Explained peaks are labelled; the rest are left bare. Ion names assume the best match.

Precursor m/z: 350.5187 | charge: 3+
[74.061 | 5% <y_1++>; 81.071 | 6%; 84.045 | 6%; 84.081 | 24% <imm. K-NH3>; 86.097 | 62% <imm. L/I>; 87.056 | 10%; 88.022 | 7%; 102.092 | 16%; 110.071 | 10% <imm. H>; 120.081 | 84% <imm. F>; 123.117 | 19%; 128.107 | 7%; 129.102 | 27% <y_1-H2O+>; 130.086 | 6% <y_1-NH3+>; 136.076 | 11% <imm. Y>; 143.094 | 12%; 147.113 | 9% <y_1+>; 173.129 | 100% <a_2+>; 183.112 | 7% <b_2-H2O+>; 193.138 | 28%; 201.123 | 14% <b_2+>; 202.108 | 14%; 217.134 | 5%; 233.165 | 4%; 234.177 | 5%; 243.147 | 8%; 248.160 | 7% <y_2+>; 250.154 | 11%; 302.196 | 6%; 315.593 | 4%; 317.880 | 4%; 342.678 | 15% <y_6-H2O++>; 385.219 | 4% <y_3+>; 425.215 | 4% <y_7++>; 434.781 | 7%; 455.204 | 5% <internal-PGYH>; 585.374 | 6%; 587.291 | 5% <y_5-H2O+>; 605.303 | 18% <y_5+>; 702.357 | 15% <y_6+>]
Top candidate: SLFPGYHTK
Conf.: confident
Runners-up: none close
Modified residues: none | Elemental formula: C50H72N12O13 | Calculated mass: 1048.5342 Da | Mass error: +0.1 ppm | Intensity explained: 70% | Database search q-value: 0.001 | From protein: Multifunctional procollagen lysine hydroxylase and glycosyltransferase LH3 (PLOD3, O60568) | Protein positions: 637-645 | Observed mass: 1048.534 Da | Order not fixed by the main ion series: S1-L2, G5-Y6

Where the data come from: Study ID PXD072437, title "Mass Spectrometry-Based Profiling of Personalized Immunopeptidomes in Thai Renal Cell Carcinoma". Organism(s): Homo sapiens. The sample: material: kidney tumour tissue; clinical group: renal cell carcinoma; extract: HLA class I immunopeptides (W6/32 immunoprecipitation); fraction: 2. Proteolytic digestion was not part of the sample preparation. Mass spectrometer used: Q Exactive HF.